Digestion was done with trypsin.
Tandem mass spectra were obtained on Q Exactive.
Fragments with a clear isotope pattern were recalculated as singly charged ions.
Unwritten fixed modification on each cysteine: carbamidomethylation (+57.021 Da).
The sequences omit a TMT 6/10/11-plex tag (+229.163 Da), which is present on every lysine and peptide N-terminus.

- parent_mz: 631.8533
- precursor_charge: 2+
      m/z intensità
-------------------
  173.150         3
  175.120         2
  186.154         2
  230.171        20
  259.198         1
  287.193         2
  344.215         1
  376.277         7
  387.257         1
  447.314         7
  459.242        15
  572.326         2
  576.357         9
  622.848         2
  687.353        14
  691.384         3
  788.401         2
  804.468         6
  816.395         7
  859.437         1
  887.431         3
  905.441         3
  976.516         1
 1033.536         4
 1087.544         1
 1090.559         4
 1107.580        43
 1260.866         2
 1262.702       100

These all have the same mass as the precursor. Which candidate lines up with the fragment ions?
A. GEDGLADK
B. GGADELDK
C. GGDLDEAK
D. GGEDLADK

C
Ion matches (b and y): 4 for A, 5 for B, 13 for C and 5 for D.

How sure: 99%
Peak annotations: 376.277 y1+, 447.314 y2+, 576.357 y3+, 691.384 y4+, 804.468 y5+, 976.516 y7+, 287.193 b1+, 344.215 b2+, 459.242 b3+, 572.326 b4+, 687.353 b5+, 816.395 b6+, 887.431 b7+, 259.198 a1+, 788.401 a6+, 859.437 a7+, 622.848 precursor-H2O++, 1262.702 precursor+, 230.171 cleaved tag